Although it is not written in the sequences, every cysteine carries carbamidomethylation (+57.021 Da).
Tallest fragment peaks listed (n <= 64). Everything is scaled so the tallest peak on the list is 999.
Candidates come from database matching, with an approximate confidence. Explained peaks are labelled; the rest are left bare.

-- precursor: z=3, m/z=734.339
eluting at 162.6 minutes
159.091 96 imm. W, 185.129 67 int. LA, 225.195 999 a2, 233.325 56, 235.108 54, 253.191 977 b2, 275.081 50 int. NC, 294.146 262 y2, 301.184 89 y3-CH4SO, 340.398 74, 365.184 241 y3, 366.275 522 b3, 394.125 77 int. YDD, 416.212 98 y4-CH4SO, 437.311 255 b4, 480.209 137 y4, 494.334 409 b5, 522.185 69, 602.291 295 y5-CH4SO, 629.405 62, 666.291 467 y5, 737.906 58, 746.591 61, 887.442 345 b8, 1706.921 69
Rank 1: [Delta:H(2)C(2)]-LLLAGYDDFNCNIWDAM[Oxidation]K
Chance of being right: 90%
Alternative assignments: n/a
Mods: an acetaldehyde adduct on the N-terminus and oxidation on M17; Monoisotopic mass: 2199.9969 Da; Share of listed intensity explained: 91%; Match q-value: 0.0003; Protein match: Guanine nucleotide-binding protein G(I)/G(S)/G(T) subunit beta-2 (Gnb2, P62880); Species: Mus musculus

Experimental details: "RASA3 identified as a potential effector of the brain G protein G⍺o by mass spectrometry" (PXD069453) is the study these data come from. Organism of origin: Mus musculus. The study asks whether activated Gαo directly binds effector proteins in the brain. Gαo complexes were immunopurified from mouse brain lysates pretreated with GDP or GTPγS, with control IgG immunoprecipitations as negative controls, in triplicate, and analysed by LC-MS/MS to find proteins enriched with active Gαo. For digestion, trypsin was used. Instrument = Q Exactive Plus; fragmentation = HCD.